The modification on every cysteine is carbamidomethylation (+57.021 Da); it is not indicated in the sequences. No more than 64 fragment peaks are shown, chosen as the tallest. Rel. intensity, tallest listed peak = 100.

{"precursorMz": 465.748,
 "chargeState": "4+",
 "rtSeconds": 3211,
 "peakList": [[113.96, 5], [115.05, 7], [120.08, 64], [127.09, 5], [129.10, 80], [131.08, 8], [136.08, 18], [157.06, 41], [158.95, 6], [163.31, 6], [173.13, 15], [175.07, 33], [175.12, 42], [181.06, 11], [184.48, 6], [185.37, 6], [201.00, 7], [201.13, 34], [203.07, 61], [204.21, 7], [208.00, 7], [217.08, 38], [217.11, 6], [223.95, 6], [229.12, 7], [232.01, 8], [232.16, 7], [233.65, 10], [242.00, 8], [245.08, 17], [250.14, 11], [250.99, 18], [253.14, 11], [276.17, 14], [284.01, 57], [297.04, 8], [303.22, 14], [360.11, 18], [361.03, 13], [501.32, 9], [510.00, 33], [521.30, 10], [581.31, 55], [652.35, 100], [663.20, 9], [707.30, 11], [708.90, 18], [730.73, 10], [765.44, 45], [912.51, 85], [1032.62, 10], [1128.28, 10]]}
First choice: LSDEDLFKFLADYKR, probability 99%
Matched intensity: 59%
Bonds covered: 8 of 14
Observed mass: 1858.963 Da
What each peak is: immonium F (120.08); immonium Y (136.08); a2 (173.13); int(SD-CO) (175.07); y1 (175.12); b2 (201.13); int(SD) (203.07); int(DE-CO) (217.08); int(DL) (229.12); y3++ (233.65); int(DE) (245.08); int(FK) (276.17); y2 (303.22); int(DED) (360.11); y4 (581.31); y5 (652.35); y6 (765.44); y7 (912.51)

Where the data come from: Taxon: Homo sapiens. The peptides result from digestion with trypsin. The method of fragmentation was HCD.